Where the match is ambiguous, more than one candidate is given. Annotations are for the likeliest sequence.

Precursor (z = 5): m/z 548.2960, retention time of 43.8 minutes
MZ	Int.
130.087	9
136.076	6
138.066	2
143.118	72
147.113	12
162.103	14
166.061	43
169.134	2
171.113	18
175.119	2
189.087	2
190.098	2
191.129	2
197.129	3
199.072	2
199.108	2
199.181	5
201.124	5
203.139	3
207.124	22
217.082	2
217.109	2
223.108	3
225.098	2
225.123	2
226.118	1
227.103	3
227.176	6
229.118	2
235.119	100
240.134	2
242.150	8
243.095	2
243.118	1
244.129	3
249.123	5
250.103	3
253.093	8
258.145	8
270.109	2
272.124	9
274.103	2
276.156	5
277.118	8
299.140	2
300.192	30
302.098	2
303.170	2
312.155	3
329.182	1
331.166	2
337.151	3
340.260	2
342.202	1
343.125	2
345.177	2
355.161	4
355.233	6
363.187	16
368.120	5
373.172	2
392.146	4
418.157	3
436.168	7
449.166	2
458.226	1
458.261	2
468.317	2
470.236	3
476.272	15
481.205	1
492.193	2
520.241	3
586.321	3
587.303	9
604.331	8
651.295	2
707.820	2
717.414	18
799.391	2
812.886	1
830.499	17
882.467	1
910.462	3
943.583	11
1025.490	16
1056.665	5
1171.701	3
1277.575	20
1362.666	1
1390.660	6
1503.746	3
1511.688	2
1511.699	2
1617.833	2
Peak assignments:
mz,ion
130.09,y1-NH3+
143.12,a2+
147.11,y1+
171.11,b2+
258.15,y2-H2O+
276.16,y2+
329.18,int(QLS)
340.26,int(LLL)
342.20,int(DLL)
345.18,y3-H2O+
355.23,int(LLQ)
363.19,y3+
368.12,int(DHD)
458.23,int(QLSE)
458.26,y4-H2O+
468.32,int(LLLQ)
470.24,int(PESR)
476.27,y4+
481.21,int(IDHD)
586.32,y5-H2O+
587.30,y5-NH3+
604.33,y5+
717.41,y6+
830.50,y7+
943.58,y8+
1056.67,y9+
1171.70,y10+
Putative peptide: AVPHPESRPETIDHDLLLLQLSEK
Est. probability: 90%
Modifications: none | Calculated monoisotopic mass: 2736.4446 Da | Explained intensity: 38% | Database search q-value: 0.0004 | Precursor neutral mass: 2736.444 Da | Residues whose order the peaks leave open: A1-V2, P3-H14

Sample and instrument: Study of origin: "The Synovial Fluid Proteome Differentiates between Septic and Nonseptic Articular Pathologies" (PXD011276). The origin of the sample is Equus caballus. Sample conditions: material: synovial fluid; health: osteoarthritis; extract: ProteoMiner low-abundance protein enrichment, on-bead tryptic digest. Protein cleavage by trypsin. These spectra were measured on Q Exactive.